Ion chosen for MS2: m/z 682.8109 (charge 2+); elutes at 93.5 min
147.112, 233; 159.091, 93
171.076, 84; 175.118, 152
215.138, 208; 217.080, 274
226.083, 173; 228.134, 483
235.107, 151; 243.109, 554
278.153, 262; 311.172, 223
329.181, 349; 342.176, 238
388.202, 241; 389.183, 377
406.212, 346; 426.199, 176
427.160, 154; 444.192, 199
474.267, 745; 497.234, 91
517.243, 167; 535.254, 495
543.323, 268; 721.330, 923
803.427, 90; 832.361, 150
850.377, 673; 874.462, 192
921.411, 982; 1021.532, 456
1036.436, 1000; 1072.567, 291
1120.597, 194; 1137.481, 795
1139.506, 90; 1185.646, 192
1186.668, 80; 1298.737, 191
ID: GGLTDAEWEQMK
Certainty: high, 99%
Not ruled out: none found
Modifications: none; Formula: C58H89N15O21S; Calculated mass: 1363.6078 Da; Precursor mass error: -0.4 ppm; Bond coverage: 9 of 11; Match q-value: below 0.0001; Measured neutral mass: 1363.607 Da; Residues whose order the peaks leave open: G1-L3
Peak annotations: {"y1": 147.112, "imm(W)": 159.091, "LT internal": 215.138, "TD internal": 217.080, "b3": 228.134, "y2": 278.153, "b4-H2O": 311.172, "b4": 329.181, "y3-H2O": 388.202, "y3-NH3": 389.183, "y3": 406.212, "b5-H2O": 426.199, "b6-H2O": 497.234, "y4-H2O": 517.243, "y4": 535.254, "y5": 721.330, "y6-H2O": 832.361, "y6": 850.377, "y7": 921.411, "y8": 1036.436, "y9": 1137.481}

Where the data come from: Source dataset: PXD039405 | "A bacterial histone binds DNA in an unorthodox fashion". Experimental condition: organism: Bdellovibrio bacteriovorus; material: cells; extract: whole cell extract; method: Q Exactive, HCD, 120 min gradient. Enzymatic digestion was performed using trypsin. The technique used to fragment the peptides was HCD.